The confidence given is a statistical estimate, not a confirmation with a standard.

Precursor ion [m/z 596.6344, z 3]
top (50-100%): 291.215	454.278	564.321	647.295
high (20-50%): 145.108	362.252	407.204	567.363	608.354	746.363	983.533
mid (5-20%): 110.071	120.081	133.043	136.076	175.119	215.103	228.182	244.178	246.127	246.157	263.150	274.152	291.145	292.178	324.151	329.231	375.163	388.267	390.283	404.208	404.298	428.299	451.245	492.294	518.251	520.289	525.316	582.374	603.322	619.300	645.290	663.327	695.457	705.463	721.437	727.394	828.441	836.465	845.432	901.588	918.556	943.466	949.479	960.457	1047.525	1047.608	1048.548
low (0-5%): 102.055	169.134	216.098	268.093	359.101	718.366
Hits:
1. (itraq4)-VC(cam)NEVVDTC(cam)LYK(itraq4), 0.99
Modified residues: an iTRAQ 4-plex tag on the N-terminus, carbamidomethylation on C2, carbamidomethylation on C9 and an iTRAQ 4-plex tag on K12 | Molecular formula: C71[13C]6H126N18[15N]2O24S2 | Calculated monoisotopic mass: 1786.8837 Da | Precursor error: -1.3 ppm | Explained intensity: 50% | Backbone bonds with an ion: 11 of 11 | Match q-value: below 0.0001 | Observed mass: 1786.881 Da
Fragment annotation: 291.215 -> y1+, 454.278 -> y2+, 567.363 -> y3+, 727.394 -> y4+, 828.441 -> y5+, 943.466 -> y6+, 244.178 -> b1+, 404.208 -> b2+, 518.251 -> b3+, 647.295 -> b4+, 746.363 -> b5+, 845.432 -> b6+, 960.457 -> b7+, 619.300 -> a4+, 718.366 -> a5+, 215.103 -> internal VD, 102.055 -> immonium E, 133.043 -> immonium C(cam), 136.076 -> immonium Y, 145.108 -> intact tag

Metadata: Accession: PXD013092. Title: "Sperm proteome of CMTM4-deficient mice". Derived from Mus musculus. Sample details: material: sperm; itraq mix: Cmtm4 knockout and wild type. Digestion of the proteins employed trypsin. Instrument used: Q Exactive.